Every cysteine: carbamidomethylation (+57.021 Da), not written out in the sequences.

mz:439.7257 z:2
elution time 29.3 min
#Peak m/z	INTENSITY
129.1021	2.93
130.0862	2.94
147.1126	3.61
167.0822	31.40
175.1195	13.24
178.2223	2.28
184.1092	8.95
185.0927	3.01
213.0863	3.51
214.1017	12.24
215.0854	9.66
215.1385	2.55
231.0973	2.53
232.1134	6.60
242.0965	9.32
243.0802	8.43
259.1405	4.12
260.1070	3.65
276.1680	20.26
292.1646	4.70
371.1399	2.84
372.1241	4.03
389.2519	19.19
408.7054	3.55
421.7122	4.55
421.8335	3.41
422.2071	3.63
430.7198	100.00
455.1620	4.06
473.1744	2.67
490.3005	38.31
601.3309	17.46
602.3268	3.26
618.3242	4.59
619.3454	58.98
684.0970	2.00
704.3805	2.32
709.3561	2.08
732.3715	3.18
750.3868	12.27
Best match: QMETLTR
Confidence in the match: 0.99
Molecular formula: C35H63N11O13S | Theoretical neutral mass: 877.4328 Da | Order not fixed by the main ion series: none
Peaks accounted for:
precursor-H2O²⁺	430.7198
y5	619.3454
y4	490.3005
y2	276.1680
y3	389.2519
y5-H2O	601.3309
y1	175.1195
y6	750.3868
b2-H2O	242.0965
b2-NH3	243.0802
a2	232.1134
y2-NH3	259.1405
b3-NH3	372.1241
b2	260.1070
int ET-H2O	213.0863
y6-H2O	732.3715
b3-H2O	371.1399
b4-NH3	473.1744
int TL	215.1385
int ET	231.0973

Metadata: Enzyme used for proteolysis: trypsin. The spectra come from Orbitrap Fusion Lumos, and fragmentation was by HCD.